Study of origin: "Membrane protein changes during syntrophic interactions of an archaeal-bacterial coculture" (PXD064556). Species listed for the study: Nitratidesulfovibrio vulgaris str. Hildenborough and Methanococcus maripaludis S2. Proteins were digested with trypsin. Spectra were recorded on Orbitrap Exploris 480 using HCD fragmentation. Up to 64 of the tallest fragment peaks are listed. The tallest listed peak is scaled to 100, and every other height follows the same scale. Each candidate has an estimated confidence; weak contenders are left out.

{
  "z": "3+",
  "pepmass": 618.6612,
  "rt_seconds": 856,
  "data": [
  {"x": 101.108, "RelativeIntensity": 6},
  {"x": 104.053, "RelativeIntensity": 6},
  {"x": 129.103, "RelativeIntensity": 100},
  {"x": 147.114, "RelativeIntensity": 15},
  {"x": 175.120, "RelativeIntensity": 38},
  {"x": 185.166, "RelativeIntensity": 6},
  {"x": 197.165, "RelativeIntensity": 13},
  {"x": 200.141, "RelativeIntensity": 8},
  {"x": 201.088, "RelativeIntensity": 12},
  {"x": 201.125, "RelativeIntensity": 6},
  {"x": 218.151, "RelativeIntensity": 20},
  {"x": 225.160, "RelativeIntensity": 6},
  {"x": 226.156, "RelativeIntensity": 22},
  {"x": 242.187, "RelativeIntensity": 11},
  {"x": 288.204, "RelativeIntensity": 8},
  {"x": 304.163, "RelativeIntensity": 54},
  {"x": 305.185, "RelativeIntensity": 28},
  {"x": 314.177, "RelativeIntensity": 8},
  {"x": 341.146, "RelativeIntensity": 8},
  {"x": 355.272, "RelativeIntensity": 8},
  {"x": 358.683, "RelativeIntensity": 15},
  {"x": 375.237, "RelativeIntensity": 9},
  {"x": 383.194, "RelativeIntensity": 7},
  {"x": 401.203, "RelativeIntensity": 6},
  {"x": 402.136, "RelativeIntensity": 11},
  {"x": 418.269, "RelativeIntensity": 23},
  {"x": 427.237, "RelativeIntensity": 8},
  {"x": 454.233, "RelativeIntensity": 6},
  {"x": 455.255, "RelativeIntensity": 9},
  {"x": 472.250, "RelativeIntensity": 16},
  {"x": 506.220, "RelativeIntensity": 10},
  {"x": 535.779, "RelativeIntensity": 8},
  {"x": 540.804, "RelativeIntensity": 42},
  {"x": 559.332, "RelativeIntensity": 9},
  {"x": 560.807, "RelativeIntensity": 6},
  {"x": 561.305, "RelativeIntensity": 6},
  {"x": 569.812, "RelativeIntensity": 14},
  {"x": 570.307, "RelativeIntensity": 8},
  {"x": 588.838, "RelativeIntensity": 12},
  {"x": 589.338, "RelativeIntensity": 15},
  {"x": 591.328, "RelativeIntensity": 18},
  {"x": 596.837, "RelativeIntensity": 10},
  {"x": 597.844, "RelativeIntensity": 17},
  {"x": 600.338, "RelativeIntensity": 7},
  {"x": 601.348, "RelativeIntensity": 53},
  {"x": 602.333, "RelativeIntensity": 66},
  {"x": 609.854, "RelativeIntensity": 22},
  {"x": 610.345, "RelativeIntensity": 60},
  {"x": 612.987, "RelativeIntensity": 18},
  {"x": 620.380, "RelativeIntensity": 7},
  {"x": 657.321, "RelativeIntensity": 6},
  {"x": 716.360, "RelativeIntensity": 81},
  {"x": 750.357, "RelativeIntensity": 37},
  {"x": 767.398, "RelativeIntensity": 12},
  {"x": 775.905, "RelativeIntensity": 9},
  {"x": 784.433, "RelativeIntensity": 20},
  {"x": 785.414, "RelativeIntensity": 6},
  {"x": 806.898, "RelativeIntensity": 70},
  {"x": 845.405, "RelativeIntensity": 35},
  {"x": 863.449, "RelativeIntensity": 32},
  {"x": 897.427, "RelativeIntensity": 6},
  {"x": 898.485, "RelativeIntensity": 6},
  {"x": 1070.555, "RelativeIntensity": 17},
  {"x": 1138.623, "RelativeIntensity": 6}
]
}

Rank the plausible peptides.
{"KLIGEENPKEPLSDER": "99%"}

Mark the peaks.
  175.120 y1
  304.163 y2
  506.220 y4
  716.360 y6
  358.683 y6++
  845.405 y7
  1070.555 y9
  535.779 y9++
  657.321 y11++
  750.357 y13++
  806.898 y14++
  863.449 y15++
  242.187 b2
  355.272 b3
  1138.623 b10
  569.812 b10++
  775.905 b14++
  225.160 b2-NH3
  767.398 b7-NH3
  560.807 b10-H2O++
  561.305 b10-NH3++
  101.108 a1
  612.987 parent-NH3+++
  201.125 internal-LS
  226.156 internal-PK
  341.146 internal-ENP

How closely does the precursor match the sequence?
A theoretical m/z of 618.6583 puts the error at +4.7 ppm.